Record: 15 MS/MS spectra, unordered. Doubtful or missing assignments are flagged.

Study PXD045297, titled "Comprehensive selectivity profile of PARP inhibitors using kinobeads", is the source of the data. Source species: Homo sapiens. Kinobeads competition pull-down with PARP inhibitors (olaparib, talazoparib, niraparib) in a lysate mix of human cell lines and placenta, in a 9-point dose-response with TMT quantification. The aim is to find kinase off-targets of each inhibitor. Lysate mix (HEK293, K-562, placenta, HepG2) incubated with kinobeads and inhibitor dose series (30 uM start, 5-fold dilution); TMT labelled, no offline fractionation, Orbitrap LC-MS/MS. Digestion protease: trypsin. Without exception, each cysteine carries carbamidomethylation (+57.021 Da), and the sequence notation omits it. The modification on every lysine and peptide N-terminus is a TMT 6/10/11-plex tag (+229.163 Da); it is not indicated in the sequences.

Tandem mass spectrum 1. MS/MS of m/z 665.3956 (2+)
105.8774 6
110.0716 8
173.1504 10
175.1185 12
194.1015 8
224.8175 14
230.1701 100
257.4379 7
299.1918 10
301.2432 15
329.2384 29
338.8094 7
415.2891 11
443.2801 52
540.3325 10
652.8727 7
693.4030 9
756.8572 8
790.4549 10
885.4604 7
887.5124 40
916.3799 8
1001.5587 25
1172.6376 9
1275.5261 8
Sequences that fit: {"VNPPPPPQVR": 0.99}
PTMs: only the fixed ones; Share of listed intensity explained: 73%; Bond coverage: 5 of 9; Organism: Homo sapiens; Neutral mass: 1328.777 Da; Order not shown by the fragments: P5-V9
Peak identities: {"230.1701": "tag ion", "443.2801": "b(2)", "887.5124": "y(8)", "329.2384": "b(1)", "1001.5587": "y(9)", "301.2432": "a(1)", "175.1185": "y(1)", "415.2891": "a(2)", "540.3325": "b(3)", "790.4549": "y(7)", "693.4030": "y(6)"}

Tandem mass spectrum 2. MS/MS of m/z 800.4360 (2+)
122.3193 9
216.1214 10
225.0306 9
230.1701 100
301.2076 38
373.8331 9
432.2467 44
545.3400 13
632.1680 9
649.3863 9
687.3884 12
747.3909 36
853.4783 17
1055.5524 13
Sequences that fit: {"AMISDFGLCK": 0.99}
PTMs: only the fixed ones; Share of listed intensity explained: 82%; Bond coverage: 5 of 9; Organism: Homo sapiens; Neutral mass: 1598.857 Da; Order not shown by the fragments: S4-D5, F6-G7, L8-K10
Peak identities: {"230.1701": "tag ion", "432.2467": "b(2)", "301.2076": "b(1)", "747.3909": "b(5)", "853.4783": "y(5)", "1055.5524": "y(7)", "545.3400": "b(3)", "649.3863": "y(3)"}

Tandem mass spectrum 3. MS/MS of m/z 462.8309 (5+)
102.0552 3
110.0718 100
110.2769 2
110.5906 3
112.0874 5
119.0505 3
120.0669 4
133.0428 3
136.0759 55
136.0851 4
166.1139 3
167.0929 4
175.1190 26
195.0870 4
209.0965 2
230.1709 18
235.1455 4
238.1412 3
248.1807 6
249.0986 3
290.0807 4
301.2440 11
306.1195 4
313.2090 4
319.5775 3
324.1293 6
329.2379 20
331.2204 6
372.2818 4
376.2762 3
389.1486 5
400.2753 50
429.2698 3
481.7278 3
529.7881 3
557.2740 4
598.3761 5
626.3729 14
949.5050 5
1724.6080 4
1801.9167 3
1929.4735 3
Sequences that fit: {"VAPEHEGHYVCEVQDRR": 0.90}
PTMs: only the fixed ones; Share of listed intensity explained: 85%; Bond coverage: 6 of 16; Organism: Homo sapiens; Neutral mass: 2309.118 Da; Order not shown by the fragments: P3-E4, H5-V10, C11-D15
Peak identities: {"110.0718": "immonium H", "136.0759": "immonium Y", "400.2753": "b(2)", "175.1190": "y(1)", "329.2379": "b(1)", "230.1709": "tag ion", "626.3729": "b(4)", "301.2440": "a(1)", "331.2204": "y(2)", "324.1293": "int(HEG)", "112.0874": "immonium R-NH3", "598.3761": "a(4)", "389.1486": "int(VCE)", "313.2090": "y(2)-H2O", "167.0929": "int(GH-CO)", "372.2818": "a(2)", "306.1195": "int(HEG-H2O)", "290.0807": "int(CE)", "557.2740": "y(4)-NH3", "195.0870": "int(GH)", "481.7278": "y(7)++", "102.0552": "immonium E", "166.1139": "y(2)++", "133.0428": "immonium C(cam)"}

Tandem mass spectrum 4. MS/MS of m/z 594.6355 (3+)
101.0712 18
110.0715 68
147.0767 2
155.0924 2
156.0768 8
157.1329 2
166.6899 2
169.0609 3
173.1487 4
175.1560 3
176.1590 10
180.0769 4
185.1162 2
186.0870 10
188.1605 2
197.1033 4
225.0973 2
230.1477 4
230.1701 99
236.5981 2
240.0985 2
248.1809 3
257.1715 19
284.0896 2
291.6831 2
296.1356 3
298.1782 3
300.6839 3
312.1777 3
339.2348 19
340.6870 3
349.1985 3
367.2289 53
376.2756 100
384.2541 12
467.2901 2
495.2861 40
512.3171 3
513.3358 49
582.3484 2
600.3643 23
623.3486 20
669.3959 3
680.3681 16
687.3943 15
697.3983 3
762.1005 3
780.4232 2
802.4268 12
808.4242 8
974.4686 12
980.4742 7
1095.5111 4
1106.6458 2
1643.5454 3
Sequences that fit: {"HQQGQGDDSSHK": 0.99}
PTMs: only the fixed ones; Share of listed intensity explained: 87%; Bond coverage: 10 of 11; Organism: Homo sapiens; Neutral mass: 1780.885 Da; Order not shown by the fragments: G6-D7
Peak identities: {"376.2756": "y(1)", "230.1701": "tag ion", "110.0715": "immonium H", "367.2289": "b(1)", "513.3358": "y(2)", "495.2861": "b(2)", "600.3643": "y(3)", "623.3486": "b(3)", "339.2348": "a(1)", "257.1715": "y(2)++", "101.0712": "immonium Q", "680.3681": "b(4)", "687.3943": "y(4)", "974.4686": "y(7)", "802.4268": "y(5)", "186.0870": "int(QG)", "808.4242": "b(5)", "980.4742": "b(7)", "1095.5111": "b(8)", "197.1033": "int(SH-CO)", "340.6870": "b(4)++", "312.1777": "b(3)++", "300.6839": "y(3)++", "669.3959": "y(4)-H2O", "291.6831": "y(3)-H2O++", "225.0973": "int(SH)", "467.2901": "a(2)", "582.3484": "y(3)-H2O"}

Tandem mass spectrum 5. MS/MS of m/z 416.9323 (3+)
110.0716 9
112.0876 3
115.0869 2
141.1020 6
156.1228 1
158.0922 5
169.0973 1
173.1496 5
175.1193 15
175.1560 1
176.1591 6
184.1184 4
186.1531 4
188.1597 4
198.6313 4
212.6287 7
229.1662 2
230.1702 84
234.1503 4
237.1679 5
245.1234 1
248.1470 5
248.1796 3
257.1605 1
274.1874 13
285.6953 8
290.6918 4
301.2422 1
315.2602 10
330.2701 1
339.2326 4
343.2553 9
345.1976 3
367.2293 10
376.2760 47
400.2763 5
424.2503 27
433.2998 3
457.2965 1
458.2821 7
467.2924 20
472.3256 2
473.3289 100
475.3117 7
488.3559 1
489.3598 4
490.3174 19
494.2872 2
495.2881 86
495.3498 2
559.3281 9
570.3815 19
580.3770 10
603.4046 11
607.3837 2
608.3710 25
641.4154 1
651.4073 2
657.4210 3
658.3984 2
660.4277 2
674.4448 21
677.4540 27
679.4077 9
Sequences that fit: {"HQLPAPK": 0.50, "HQLAPPK": 0.20, "something else": 0.30}
Neutral mass: 1247.775 Da
Peak identities, assuming the first: {"473.3289": "y(2)", "495.2881": "b(2)", "230.1702": "tag ion", "376.2760": "y(1)", "608.3710": "b(3)", "467.2924": "a(2)", "580.3770": "a(3)", "367.2293": "b(1)", "110.0716": "immonium H", "141.1020": "int(PA-CO)", "237.1679": "y(2)++", "248.1470": "b(2)++", "184.1184": "b(1)++", "339.2326": "a(1)", "169.0973": "int(PA)", "641.4154": "y(4)"}

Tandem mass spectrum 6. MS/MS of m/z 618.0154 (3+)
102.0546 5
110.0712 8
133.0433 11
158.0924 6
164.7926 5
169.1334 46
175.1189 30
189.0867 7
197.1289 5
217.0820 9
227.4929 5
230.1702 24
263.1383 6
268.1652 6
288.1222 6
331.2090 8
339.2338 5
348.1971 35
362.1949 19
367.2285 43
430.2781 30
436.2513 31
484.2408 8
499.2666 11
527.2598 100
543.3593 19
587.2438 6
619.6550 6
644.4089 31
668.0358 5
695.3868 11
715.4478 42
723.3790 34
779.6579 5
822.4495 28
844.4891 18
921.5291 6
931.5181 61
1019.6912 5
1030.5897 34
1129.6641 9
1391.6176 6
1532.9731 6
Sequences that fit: {"HCPVVVSEATIVGVR": 0.99}
PTMs: only the fixed ones; Share of listed intensity explained: 83%; Bond coverage: 12 of 14; Organism: Homo sapiens; Neutral mass: 1851.024 Da; Order not shown by the fragments: P3-V4, G13-V14
Peak identities: {"527.2598": "b(2)", "931.5181": "y(9)", "169.1334": "int(PV-CO)", "367.2285": "b(1)", "715.4478": "y(7)", "723.3790": "b(4)", "1030.5897": "y(10)", "644.4089": "y(6)", "175.1189": "y(1)", "430.2781": "y(4)", "822.4495": "b(5)", "230.1702": "tag ion", "362.1949": "b(4)++", "543.3593": "y(5)", "844.4891": "y(8)", "133.0433": "immonium C(cam)", "695.3868": "a(4)", "499.2666": "a(2)", "1129.6641": "y(11)", "217.0820": "int(SE)", "331.2090": "y(3)", "110.0712": "immonium H", "189.0867": "int(SE-CO)", "158.0924": "y(1)-NH3", "921.5291": "b(6)", "339.2338": "a(1)", "197.1289": "int(PV)", "102.0546": "immonium E"}

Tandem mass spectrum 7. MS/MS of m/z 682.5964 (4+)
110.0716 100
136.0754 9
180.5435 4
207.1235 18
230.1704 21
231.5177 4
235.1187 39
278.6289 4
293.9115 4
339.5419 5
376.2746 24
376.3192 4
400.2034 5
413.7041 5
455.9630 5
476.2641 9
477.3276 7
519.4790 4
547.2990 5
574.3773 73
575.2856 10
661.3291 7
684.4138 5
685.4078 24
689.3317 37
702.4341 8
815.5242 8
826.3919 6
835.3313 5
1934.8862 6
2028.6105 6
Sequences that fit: {"DTENHTSVDGYTEPHIQPTK": 0.90}
PTMs: only the fixed ones; Share of listed intensity explained: 86%; Bond coverage: 8 of 19; Organism: Homo sapiens; Neutral mass: 2726.356 Da; Order not shown by the fragments: D1-E3, T6-H15
Peak identities: {"110.0716": "immonium H", "574.3773": "y(3)", "235.1187": "int(PH)", "689.3317": "b(4)", "685.4078": "y(4)-NH3", "376.2746": "y(1)", "230.1704": "tag ion", "207.1235": "int(PH-CO)", "575.2856": "b(3)", "136.0754": "immonium Y", "476.2641": "int(PHIQ)", "815.5242": "y(5)", "702.4341": "y(4)", "477.3276": "y(2)", "826.3919": "b(5)", "684.4138": "y(4)-H2O", "547.2990": "a(3)", "413.7041": "b(5)++"}

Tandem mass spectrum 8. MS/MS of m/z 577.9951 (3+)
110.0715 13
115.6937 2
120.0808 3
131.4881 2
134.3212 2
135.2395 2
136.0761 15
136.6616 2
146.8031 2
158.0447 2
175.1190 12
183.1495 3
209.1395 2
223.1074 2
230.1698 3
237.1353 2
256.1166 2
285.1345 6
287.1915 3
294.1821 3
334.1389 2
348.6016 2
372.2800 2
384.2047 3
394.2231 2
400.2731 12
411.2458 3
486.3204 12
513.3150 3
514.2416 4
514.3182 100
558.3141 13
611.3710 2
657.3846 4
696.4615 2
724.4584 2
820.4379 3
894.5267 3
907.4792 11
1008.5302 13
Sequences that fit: {"GLNPLTSYVFHVR": 0.99}
PTMs: only the fixed ones; Share of listed intensity explained: 88%; Bond coverage: 11 of 12; Organism: Homo sapiens; Neutral mass: 1730.963 Da; Order not shown by the fragments: H11-V12
Peak identities: {"514.3182": "b(3)", "136.0761": "immonium Y", "558.3141": "y(4)", "1008.5302": "y(8)", "110.0715": "immonium H", "486.3204": "a(3)", "175.1190": "y(1)", "400.2731": "b(2)", "907.4792": "y(7)", "285.1345": "int(FH)", "657.3846": "y(5)", "384.2047": "int(VFH)", "411.2458": "y(3)", "894.5267": "b(7)-H2O", "287.1915": "b(1)", "230.1698": "tag ion", "120.0808": "immonium F", "820.4379": "y(6)", "724.4584": "b(5)", "394.2231": "y(3)-NH3", "372.2800": "a(2)", "611.3710": "b(4)", "696.4615": "a(5)", "209.1395": "int(HV-CO)", "237.1353": "int(HV)"}

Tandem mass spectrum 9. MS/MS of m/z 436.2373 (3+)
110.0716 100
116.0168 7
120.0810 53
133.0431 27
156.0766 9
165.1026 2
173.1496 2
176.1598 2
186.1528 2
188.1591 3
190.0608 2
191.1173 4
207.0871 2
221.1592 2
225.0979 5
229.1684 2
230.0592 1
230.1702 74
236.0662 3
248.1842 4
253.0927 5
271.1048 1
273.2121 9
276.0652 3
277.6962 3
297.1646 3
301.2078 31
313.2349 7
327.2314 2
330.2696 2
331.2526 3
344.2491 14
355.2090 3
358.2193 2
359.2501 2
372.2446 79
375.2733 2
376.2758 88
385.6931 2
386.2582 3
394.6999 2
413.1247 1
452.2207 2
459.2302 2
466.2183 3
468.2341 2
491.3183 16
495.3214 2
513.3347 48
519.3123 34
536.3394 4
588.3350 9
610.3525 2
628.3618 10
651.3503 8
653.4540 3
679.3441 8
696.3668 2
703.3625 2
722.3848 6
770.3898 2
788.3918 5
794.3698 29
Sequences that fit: {"AAFCDHK": 0.99}
PTMs: only the fixed ones; Share of listed intensity explained: 86%; Bond coverage: 6 of 6; Organism: Homo sapiens; Neutral mass: 1305.690 Da; Order not shown by the fragments: none
Peak identities: {"110.0716": "immonium H", "376.2758": "y(1)", "372.2446": "b(2)", "230.1702": "tag ion", "120.0810": "immonium F", "513.3347": "y(2)", "519.3123": "b(3)", "301.2078": "b(1)", "794.3698": "b(5)", "133.0431": "immonium C(cam)", "491.3183": "a(3)", "344.2491": "a(2)", "628.3618": "y(3)", "273.2121": "a(1)", "679.3441": "b(4)", "651.3503": "a(4)", "253.0927": "int(DH)", "225.0979": "int(DH-CO)", "788.3918": "y(4)", "276.0652": "int(CD)", "466.2183": "b(6)++", "359.2501": "y(1)-NH3", "495.3214": "y(2)-H2O", "394.6999": "y(4)++", "468.2341": "y(5)++", "459.2302": "y(5)-H2O++", "385.6931": "y(4)-H2O++", "610.3525": "y(3)-H2O", "413.1247": "int(CDH)"}

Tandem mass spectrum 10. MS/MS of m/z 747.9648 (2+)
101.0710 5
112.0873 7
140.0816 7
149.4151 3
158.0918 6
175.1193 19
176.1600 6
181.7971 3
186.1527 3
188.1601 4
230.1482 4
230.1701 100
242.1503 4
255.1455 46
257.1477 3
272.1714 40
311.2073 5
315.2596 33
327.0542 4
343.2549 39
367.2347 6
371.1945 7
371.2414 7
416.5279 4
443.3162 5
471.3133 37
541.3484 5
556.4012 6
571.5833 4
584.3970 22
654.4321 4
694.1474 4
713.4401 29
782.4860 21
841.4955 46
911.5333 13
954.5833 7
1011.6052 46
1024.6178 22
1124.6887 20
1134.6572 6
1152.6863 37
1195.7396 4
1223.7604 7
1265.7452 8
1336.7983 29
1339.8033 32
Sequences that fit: {"LQLEQLGLVPR": 0.99}
PTMs: only the fixed ones; Share of listed intensity explained: 79%; Bond coverage: 10 of 10; Organism: Homo sapiens; Neutral mass: 1493.915 Da; Order not shown by the fragments: none
Peak identities: {"230.1701": "tag ion", "255.1455": "y(2)-NH3", "841.4955": "b(5)", "1011.6052": "b(7)", "272.1714": "y(2)", "343.2549": "b(1)", "471.3133": "b(2)", "315.2596": "a(1)", "713.4401": "b(4)", "584.3970": "b(3)", "1024.6178": "y(9)", "782.4860": "y(7)", "1124.6887": "b(8)", "175.1193": "y(1)", "911.5333": "y(8)", "1223.7604": "b(9)", "954.5833": "b(6)", "371.2414": "y(3)", "112.0873": "immonium R-NH3", "371.1945": "int(QLE)", "1134.6572": "y(10)-H2O", "556.4012": "a(3)", "158.0918": "y(1)-NH3", "367.2347": "int(GLVP)", "443.3162": "a(2)", "541.3484": "y(5)", "101.0710": "immonium Q", "242.1503": "int(QL)", "654.4321": "y(6)"}

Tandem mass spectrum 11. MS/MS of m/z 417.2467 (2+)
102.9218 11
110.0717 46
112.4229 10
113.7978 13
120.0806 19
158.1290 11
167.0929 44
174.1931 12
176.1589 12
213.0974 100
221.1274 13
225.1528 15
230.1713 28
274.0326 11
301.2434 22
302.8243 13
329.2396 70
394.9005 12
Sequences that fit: unidentified
Neutral mass: 832.479 Da

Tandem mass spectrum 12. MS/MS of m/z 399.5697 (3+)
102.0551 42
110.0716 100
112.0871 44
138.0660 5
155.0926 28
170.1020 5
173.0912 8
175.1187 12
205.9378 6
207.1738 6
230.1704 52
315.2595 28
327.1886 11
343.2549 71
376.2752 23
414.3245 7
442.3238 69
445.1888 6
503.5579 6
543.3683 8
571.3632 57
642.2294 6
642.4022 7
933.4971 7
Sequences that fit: not identified
Neutral mass: 1195.687 Da

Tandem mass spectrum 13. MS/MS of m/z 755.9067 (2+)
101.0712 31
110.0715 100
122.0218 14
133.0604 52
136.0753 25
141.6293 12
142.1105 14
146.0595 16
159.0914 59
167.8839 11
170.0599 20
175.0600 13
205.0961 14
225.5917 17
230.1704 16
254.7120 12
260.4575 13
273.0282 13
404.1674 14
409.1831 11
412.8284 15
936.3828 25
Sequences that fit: unknown
Neutral mass: 1509.799 Da

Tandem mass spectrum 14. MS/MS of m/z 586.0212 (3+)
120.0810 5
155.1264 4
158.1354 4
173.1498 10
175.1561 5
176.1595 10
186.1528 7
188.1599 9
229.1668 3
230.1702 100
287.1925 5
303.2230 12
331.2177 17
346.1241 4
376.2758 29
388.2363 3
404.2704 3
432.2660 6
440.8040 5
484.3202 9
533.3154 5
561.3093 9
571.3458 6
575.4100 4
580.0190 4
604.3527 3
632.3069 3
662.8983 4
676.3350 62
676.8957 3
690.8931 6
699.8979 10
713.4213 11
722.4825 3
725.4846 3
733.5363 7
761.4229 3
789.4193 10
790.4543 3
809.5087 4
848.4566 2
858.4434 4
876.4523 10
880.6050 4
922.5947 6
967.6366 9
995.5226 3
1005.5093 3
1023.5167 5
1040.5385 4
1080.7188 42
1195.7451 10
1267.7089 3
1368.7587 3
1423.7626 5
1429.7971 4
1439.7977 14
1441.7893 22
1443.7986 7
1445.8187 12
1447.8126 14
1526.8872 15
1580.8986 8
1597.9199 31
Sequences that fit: {"TTEDLSFKK": 0.98}
PTMs: only the fixed ones; Share of listed intensity explained: 62%; Bond coverage: 8 of 8; Organism: Homo sapiens; Neutral mass: 1755.042 Da; Order not shown by the fragments: none
Peak identities: {"230.1702": "tag ion", "676.3350": "b(4)", "1080.7188": "y(5)", "376.2758": "y(1)", "331.2177": "b(1)", "303.2230": "a(1)", "713.4213": "y(8)++", "1195.7451": "y(6)", "789.4193": "b(5)", "876.4523": "b(6)", "561.3093": "b(3)", "967.6366": "y(4)", "484.3202": "y(4)++", "733.5363": "y(2)", "432.2660": "b(2)", "690.8931": "b(8)++", "440.8040": "y(3)++", "533.3154": "a(3)", "120.0810": "immonium F", "1023.5167": "b(7)", "880.6050": "y(3)", "662.8983": "y(7)++", "580.0190": "parent-H2O+++", "346.1241": "int(TED)", "858.4434": "b(6)-H2O", "404.2704": "a(2)", "1005.5093": "b(7)-H2O", "995.5226": "a(7)", "761.4229": "a(5)", "848.4566": "a(6)"}

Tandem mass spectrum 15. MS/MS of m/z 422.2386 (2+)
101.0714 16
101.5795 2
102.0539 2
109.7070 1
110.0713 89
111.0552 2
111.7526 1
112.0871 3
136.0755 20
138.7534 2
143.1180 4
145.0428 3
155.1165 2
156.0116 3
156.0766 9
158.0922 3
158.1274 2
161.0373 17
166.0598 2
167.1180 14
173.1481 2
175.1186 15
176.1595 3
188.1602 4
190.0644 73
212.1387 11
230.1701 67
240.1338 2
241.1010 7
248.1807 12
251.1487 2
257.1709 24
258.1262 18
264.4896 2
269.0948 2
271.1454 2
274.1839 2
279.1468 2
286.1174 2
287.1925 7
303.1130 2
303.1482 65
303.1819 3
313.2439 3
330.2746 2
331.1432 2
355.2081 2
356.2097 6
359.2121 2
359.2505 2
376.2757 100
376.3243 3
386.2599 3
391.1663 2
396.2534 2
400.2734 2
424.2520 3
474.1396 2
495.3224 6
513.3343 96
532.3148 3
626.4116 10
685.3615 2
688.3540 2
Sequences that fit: unidentified
Neutral mass: 842.463 Da